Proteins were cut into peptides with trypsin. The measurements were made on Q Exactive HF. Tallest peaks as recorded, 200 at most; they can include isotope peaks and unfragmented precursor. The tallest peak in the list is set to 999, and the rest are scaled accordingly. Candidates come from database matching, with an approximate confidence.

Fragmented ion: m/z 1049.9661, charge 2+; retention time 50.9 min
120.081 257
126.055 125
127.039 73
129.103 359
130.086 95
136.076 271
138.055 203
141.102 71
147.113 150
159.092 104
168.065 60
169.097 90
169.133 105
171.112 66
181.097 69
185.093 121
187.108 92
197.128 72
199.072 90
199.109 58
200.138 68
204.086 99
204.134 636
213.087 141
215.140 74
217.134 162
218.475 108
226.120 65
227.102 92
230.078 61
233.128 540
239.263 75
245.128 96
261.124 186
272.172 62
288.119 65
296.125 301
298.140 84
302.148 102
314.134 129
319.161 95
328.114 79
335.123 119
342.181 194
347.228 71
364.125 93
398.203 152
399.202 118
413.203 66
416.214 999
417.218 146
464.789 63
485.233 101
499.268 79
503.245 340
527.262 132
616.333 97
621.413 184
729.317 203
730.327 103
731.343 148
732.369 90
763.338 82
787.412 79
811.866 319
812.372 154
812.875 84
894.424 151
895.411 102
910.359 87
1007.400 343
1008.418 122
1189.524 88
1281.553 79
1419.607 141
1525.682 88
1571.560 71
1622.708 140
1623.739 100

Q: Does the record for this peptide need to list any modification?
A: No, nothing to report.

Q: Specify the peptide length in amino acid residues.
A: The peptide is 20 residues long.

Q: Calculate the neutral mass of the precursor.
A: Take the m/z, subtract 1.00728, multiply what remains by 2, and you get 2097.918 Da.

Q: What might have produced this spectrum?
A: ESPYPPFGGASDYDLSPDGK (prob. 0.99)

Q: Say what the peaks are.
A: 416.214 y4, 204.134 y2, 233.128 PY-28 internal, 129.103 y1-18, 503.245 y5, 811.866 y16(2+), 296.125 b3-18, 136.076 immonium Y, 120.081 immonium F, 342.181 PPF internal, 261.124 PY internal, 217.134 PF-28 internal, 812.372 y16(2+) 13C, 398.203 y4-18, 894.424 y8, 147.113 y1, 731.343 y7, 417.218 y4 13C, 213.087 PD internal, 1622.708 y16, 527.262 PPFGGA internal, 314.134 b3, 185.093 SP internal, 399.202 PPFG internal, 302.148 PFG internal, 485.233 y5-18, 616.333 y6, 245.128 PF internal, 130.086 y1-17, 319.161 y3, 187.108 y2-17, 199.072 b2-18, 1525.682 y15, 812.875 y16(2+) 13C2, 763.338 y15(2+), 1281.553 y13, 413.203 DLSP internal

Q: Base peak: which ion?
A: The identity of the m/z 416.214 peak is y4: the last 4 residues (PDGK), charge 1+.

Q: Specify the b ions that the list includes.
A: b3.

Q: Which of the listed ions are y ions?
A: y1, y2, y3, y4, y5, y6, y7, y8, y13, y15 and y16.